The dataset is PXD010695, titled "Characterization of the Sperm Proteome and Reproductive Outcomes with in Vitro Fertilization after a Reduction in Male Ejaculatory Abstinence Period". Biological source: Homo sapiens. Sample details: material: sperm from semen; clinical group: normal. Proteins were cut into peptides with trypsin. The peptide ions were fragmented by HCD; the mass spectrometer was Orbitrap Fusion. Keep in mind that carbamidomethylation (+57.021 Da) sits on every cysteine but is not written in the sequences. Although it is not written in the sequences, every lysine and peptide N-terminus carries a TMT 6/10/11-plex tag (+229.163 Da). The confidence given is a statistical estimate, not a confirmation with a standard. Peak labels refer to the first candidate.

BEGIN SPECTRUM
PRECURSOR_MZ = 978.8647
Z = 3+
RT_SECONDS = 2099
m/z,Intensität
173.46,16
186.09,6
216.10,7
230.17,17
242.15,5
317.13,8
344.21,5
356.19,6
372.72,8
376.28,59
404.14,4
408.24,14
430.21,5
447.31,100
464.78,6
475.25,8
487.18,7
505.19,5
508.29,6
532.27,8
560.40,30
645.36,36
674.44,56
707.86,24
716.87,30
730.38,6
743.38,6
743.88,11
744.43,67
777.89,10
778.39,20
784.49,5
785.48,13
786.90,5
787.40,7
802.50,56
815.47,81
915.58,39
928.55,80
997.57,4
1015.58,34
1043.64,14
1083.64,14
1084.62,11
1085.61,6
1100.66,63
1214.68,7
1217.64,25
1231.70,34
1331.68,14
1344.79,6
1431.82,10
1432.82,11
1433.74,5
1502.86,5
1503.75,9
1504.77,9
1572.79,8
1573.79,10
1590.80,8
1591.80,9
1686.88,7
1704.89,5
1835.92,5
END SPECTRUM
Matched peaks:
y1 +K	376.28
y2 +A	447.31
y3 +I	560.40
y4 +N	674.44
y5 +Q	802.50
y6 +L	915.58
y7 +Q	1043.64
y8 +G	1100.66
y9 +M	1231.70
y10 +L	1344.79
y11 +S	1431.82
y12 +A	1502.86
b1 +N	344.21
b2 +M	475.25
b3 +G	532.27
b4 +L	645.36
b5 +V	744.43
b6 +A	815.47
b7 +L	928.55
b8 +S	1015.58
b10 +SD	1217.64
b11 +N	1331.68
b14 +TAS	1590.80
y5-NH3	785.48
y8-NH3	1083.64
y9-NH3	1214.68
b8-H2O	997.57
b14-H2O	1572.79
GQ internal	186.09
NT internal	216.10
QL internal	242.15
MGQ internal	317.13
LQN internal	356.19
SSDN internal	404.14
LMGQ internal	430.21
cleaved tag	230.17
y11 isotope	1432.82
b14-H2O isotope	1573.79
b14 isotope	1591.80
Top hit: NMGLVALSSDNTASLMGQLQNIAK, very strong, 99%
Modified residues: only the fixed ones | Monoisotopic mass: 2933.5720 Da | Precursor mass error: +0.1 ppm | Backbone bonds with an ion: 22 of 23 | Protein match: T-complex protein 11 homolog (TCP11, Q8WWU5) | Protein positions: 394-417 | Precursor neutral mass: 2933.572 Da | Order not fixed by the main ion series: S9-D10